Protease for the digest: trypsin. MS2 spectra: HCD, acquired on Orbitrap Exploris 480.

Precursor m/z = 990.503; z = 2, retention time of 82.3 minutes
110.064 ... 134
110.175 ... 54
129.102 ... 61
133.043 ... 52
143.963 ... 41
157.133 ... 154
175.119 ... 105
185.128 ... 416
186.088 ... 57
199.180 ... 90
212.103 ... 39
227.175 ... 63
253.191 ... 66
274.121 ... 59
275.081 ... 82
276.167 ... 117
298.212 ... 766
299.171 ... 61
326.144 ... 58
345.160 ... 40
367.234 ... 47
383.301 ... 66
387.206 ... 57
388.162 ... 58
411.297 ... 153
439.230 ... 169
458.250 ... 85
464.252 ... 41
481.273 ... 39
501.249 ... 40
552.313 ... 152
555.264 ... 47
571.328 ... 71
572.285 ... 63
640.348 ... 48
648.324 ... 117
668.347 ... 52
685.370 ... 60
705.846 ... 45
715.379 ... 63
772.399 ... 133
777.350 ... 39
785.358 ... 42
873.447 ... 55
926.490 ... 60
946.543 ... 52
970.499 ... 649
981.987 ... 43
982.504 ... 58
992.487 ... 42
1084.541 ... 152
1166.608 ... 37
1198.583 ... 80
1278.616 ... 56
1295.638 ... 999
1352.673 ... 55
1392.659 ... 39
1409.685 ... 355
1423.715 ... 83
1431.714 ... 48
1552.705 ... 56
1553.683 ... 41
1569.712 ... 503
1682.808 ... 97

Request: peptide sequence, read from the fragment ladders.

A neutral mass of 1978.991 Da follows from the precursor at m/z 990.503 with charge 2+.

From the C-terminus, the y series, with water plus one proton (19.018) as its origin:
y1 175.119: +156.101 = R
y2 276.167: +101.048 = T
y3 439.230: +163.063 = Y
y4 552.313: +113.083 = L/I
y5 715.379: +163.066 = Y
y6 772.399: +57.020 = G
y7 873.447: +101.048 = T
y8 970.499: +97.052 = P
y9 1084.541: +114.042 = N
y10 1198.583: +114.042 = N
y11 1295.638: +97.055 = P
y12 1409.685: +114.047 = N
y13 1569.712: +160.027 = C(+57.02)
y14 1682.808: +113.096 = L/I
Intact peptide (MH+) less the final y ion: 297.19 = a gap, not read here

Series: b; read from: N-terminus; start: a proton (1.007):
b2 185.128: +184.121 = possibly A + L/I
b3 298.212: +113.084 = L/I
b4 411.297: +113.085 = L/I
b5 571.328: +160.031 = C(+57.02)
b6 685.370: +114.042 = N

What the steps support is [184.121 Da]LLC[+57.0215]NPNNPTGYLYTR; they leave the rest open. I and L are not distinguished.

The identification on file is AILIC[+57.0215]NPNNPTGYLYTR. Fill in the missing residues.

184.121: AI, 184.121 by calculation
Total: 1978.993 Da calculated, 1978.991 Da from the precursor.

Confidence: 0.99
Annotated peaks:
mz,ion
175.119,y1
276.167,y2
439.230,y3
552.313,y4
715.379,y5
772.399,y6
873.447,y7
970.499,y8
1084.541,y9
1198.583,y10
1295.638,y11
648.324,y11++
1409.685,y12
1569.712,y13
785.358,y13++
1682.808,y14
185.128,b2
298.212,b3
411.297,b4
571.328,b5
685.370,b6
1278.616,y11-NH3
1392.659,y12-NH3
668.347,b6-NH3
157.133,a2
383.301,a4
981.987,prec-NH3++
199.180,int. IL-CO
212.103,int. NP
227.175,int. IL
274.121,int. IC[+57.0215]
275.081,int. C[+57.0215]N
326.144,int. NPN
387.206,int. LIC[+57.0215]
388.162,int. IC[+57.0215]N
501.249,int. LIC[+57.0215]N
133.043,imm. C(cam)